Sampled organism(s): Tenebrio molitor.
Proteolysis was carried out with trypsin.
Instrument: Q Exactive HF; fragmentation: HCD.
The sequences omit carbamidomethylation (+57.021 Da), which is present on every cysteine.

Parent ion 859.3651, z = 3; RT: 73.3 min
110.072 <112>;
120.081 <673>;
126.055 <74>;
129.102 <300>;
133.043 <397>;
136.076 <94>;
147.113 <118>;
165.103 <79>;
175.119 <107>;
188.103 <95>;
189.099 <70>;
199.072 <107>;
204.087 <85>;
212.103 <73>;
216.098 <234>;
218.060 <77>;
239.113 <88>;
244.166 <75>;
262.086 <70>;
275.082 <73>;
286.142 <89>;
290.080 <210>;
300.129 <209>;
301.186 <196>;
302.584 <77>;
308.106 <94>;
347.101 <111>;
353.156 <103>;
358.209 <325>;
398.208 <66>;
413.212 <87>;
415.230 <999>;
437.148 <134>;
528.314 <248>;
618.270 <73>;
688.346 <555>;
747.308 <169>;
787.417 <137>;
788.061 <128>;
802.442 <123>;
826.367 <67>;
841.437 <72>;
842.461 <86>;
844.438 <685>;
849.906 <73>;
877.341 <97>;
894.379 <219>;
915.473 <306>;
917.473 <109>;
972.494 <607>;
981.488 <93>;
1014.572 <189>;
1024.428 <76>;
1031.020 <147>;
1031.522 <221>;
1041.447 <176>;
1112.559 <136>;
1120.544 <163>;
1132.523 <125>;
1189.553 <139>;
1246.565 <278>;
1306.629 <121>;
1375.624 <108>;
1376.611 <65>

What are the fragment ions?
y1 +K at 147.113, y3 +PN at 358.209, y4 +G at 415.230, y5 +I at 528.314, y6 +C at 688.346, y7 +V at 787.417, y8 +G at 844.438, y9 +A at 915.473, y10 +G at 972.494, y11 +C at 1132.523, y12 +G at 1189.553, y13 +G at 1246.565, b2 +NT at 216.098, b5 +NKC at 618.270, b6 +E at 747.308, b7 +F at 894.379, b8 +F at 1041.447, y1-H2O at 129.102, y4-NH3 at 398.208, b2-NH3 at 199.072, b8-NH3 at 1024.428, a2 at 188.103, internal PN at 212.103, internal GC at 218.060, internal CE-CO at 262.086, internal GGC at 275.082, internal CE at 290.080, internal FC at 308.106, internal CEG at 347.101, internal CEF at 437.148, immonium F at 120.081, immonium C(cam) at 133.043

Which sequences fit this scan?
NTNKCEFFCEGGCGAGVCIGPNK
Reliability: 99%

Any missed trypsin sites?
Cleavage was missed after K4, for a total of 1.